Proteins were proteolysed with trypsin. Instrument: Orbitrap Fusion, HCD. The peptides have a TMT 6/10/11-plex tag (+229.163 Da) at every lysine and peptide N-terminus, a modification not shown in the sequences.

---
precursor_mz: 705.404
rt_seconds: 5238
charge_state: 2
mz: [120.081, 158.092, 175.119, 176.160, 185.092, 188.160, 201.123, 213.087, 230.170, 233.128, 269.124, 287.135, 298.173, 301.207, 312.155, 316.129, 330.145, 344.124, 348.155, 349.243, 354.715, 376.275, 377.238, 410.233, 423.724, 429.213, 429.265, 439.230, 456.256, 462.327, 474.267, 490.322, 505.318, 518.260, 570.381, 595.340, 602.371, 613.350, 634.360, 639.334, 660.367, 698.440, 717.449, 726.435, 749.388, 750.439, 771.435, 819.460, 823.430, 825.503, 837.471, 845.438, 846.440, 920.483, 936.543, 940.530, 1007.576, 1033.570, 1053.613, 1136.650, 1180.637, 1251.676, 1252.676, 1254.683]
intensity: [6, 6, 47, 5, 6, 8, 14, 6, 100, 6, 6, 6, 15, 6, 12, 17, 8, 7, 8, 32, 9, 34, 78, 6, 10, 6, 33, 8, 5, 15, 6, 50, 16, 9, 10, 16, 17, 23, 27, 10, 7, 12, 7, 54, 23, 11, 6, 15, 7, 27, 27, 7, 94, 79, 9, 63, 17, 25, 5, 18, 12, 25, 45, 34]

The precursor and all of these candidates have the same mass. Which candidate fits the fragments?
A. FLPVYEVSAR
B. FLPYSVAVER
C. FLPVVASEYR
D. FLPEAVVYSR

The answer is B, FLPYSVAVER. Matched b and y ions by option: 6 for A, 12 for B, 6 for C and 6 for D.

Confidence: 99%
Annotation: {"120.08": "immonium F", "158.09": "y1-NH3", "175.12": "y1", "230.17": "tag ion", "287.14": "y2-NH3", "330.15": "internal PYS-H2O", "348.16": "internal PYS", "349.24": "a1", "377.24": "b1", "456.26": "y4-H2O", "462.33": "a2", "474.27": "y4", "490.32": "b2", "518.26": "internal PYSVA", "660.37": "y6", "750.44": "b4", "819.46": "b5-H2O", "823.43": "y7", "837.47": "b5", "920.48": "y8", "936.54": "b6", "1007.58": "b7", "1033.57": "y9"}